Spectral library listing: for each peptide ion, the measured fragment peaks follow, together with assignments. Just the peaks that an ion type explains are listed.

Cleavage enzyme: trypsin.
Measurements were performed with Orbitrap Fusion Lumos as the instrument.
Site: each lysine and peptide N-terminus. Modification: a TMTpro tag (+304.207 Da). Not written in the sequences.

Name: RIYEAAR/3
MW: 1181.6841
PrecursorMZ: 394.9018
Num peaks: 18
136.08 46 immonium Y
158.09 24 y1-NH3
175.12 82 y1
229.13 20 y2-NH3
231.16 19 b1^2
246.16 13 y2
293.11 10 internal YE
300.17 12 y3-NH3
305.21 11 intact tag
317.19 76 y3
428.22 15 y4-H2O
433.76 50 b4^2
446.24 74 y4
469.27 37 b5^2
557.37 47 b2-NH3
609.30 100 y5
720.44 10 b3-NH3
722.38 91 y6
Reliability: firm, 99%

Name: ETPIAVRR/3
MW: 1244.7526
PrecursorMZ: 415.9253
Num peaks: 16
175.12 56 y1
251.17 8 y4^2
305.21 20 intact tag
356.23 44 y6^2
406.76 48 y7^2
434.26 63 b1
484.30 48 y4-NH3
501.32 35 y4
517.29 19 b2-H2O
535.30 100 b2
597.38 25 y5-NH3
614.41 14 y5
694.43 41 y6-NH3
711.46 36 y6
795.48 11 y7-NH3
812.51 10 y7
Reliability: firm, 99%

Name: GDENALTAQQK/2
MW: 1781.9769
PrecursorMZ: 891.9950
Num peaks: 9
451.32 98 y1
477.26 100 b2
720.34 86 b4
791.38 59 b5
883.48 57 precursor-NH3^2
904.48 72 b6
1005.51 76 b7
1076.56 74 b8
1204.62 52 b9
Reliability: firm, 99%

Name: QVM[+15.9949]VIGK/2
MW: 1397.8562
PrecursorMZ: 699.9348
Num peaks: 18
305.21 8 intact tag
433.27 23 b1
451.32 7 y1
504.35 16 a2
508.34 19 y2
532.34 14 b2
615.38 8 b3-CH4SO
621.43 16 y3
667.94 100 precursor-CH4SO^2
679.37 6 b3
691.43 3 precursor-NH3^2
714.45 12 b4-CH4SO
720.49 7 y4
778.44 6 b4
803.53 14 y5-CH4SO
827.53 11 b5-CH4SO
891.53 5 b5
902.60 8 y6-CH4SO
Reliability: firm, 99%

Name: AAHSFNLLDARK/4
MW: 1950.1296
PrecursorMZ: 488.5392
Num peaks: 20
110.07 59 immonium H
120.08 7 immonium F
292.68 34 b3^2
305.21 16 intact tag
327.19 24 b4-H2O^2
336.19 35 b4^2
339.73 94 y3^2
376.25 42 b1
400.72 10 b5-H2O^2
419.29 9 a2
447.29 100 b2
451.32 11 y1
457.74 11 b6-H2O^2
466.75 28 b6^2
523.29 5 b7^2
523.79 6 b7^2 M+1
567.35 10 y7^2
584.35 10 b3
640.89 23 y8^2
684.40 40 y9^2
Reliability: firm, 99%